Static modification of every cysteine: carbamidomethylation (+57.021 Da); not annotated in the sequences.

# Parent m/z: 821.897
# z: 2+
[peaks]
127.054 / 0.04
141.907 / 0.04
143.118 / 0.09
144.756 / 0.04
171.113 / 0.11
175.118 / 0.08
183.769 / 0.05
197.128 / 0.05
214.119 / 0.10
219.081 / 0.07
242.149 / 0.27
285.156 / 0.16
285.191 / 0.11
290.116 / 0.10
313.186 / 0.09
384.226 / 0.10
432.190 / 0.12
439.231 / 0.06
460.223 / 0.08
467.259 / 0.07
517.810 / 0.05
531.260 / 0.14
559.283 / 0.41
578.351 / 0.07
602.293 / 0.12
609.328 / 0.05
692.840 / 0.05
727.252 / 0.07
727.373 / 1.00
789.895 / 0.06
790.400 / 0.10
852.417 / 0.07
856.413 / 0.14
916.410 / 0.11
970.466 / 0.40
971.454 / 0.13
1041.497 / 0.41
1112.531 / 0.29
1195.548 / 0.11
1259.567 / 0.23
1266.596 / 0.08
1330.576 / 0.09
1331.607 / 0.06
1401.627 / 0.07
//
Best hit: VAAAAM[+15.9949]AANEPAPTGER, 99%
Modified residues: oxidation on M6 | Molecular formula: C67H111N21O25S | Share of listed intensity explained: 80% | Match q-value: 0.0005 | Protein match: KR domain protein (C7S16_2695, A0AAW9CVV5) | Protein positions: 121-137 | Protein's organism: Burkholderia thailandensis | Precursor neutral mass: 1641.779 Da | Order not fixed by the main ion series: V1-A2, P11-A12, P13-E16
Interpreted peaks:
* 727.373 = y7
* 559.283 = y5
* 1041.497 = y10
* 970.466 = y9
* 1112.531 = y11
* 242.149 = b3
* 1259.567 = y12
* 285.156 = internal AAAA
* 856.413 = y8
* 531.260 = b6
* 602.293 = b7
* 916.410 = b10
* 285.191 = a4
* 171.113 = b2
* 290.116 = internal AAM[+15.9949]
* 214.119 = internal AAA
* 790.400 = precursor-CH4SO++ 13C
* 384.226 = b5
* 313.186 = b4
* 143.118 = a2
* 175.118 = y1
* 1401.627 = y14
* 467.259 = b6-CH4SO
* 852.417 = b10-CH4SO
* 219.081 = internal AM[+15.9949]
* 789.895 = precursor-CH4SO++

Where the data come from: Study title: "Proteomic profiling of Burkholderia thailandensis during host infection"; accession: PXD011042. Species in the dataset: Homo sapiens and Burkholderia thailandensis. Sample conditions: extract: total lysate (input); fraction: gel band 9. Digestion was done with trypsin. The experiment used Q Exactive as its mass spectrometer.